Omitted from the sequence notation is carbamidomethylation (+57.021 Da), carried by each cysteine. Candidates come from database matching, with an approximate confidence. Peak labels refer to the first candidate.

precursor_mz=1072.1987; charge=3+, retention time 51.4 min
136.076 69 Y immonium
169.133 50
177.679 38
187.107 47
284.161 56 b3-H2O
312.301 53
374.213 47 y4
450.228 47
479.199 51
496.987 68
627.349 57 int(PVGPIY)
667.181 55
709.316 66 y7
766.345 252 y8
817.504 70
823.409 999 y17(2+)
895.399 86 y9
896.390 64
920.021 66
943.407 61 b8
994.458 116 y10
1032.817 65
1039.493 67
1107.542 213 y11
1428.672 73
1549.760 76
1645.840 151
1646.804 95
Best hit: STIPM(ox)AYYPVGPIYPPGSTVLVEGGYDAGAR
Posterior probability: 0.90
Modifications: oxidation on M5
Mass error: +1.6 ppm
Share of listed intensity explained: 64%
Cleavages seen: 8 of 30
Organism: Homo sapiens
Residues the ladder does not order: S1-Y8, P9-Y14, P15-V20, G25-D27, A28-R31

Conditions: Sample: Homo sapiens. Fragmentation = HCD.